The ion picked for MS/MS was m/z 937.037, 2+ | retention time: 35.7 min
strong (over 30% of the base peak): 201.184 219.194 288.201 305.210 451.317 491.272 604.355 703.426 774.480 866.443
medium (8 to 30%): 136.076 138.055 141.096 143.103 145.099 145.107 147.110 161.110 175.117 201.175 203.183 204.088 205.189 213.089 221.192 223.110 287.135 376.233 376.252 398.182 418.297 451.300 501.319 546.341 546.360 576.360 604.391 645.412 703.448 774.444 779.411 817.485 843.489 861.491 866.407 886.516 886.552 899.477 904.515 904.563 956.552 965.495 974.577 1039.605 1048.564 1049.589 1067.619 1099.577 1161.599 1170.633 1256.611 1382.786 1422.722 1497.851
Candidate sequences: {"(itraq8)-ADLVASLTMTDK(itraq8)": "99%"}
Calculated monoisotopic mass: 1872.0488 Da
Intensity explained: 36%
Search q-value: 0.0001
Taxon: Arachis hypogaea
Annotated peaks:
  305.210 intact tag
  376.252 b1
  451.317 y1
  491.272 b2
  576.360 a3
  604.355 b3
  703.426 b4
  774.480 b5
  843.489 b6-H2O
  861.491 b6
  899.477 y5
  974.577 b7
  1099.577 y7
  1170.633 y8
  1382.786 y10
  1422.722 b11

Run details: Sampled organism(s): Arachis hypogaea. Experimental condition: run type: fraction series; material: shell; extract: high-pH reversed-phase peptide fraction; itraq channels: mixed treatment conditions. The enzyme used for digestion was trypsin. MS used: TripleTOF 5600.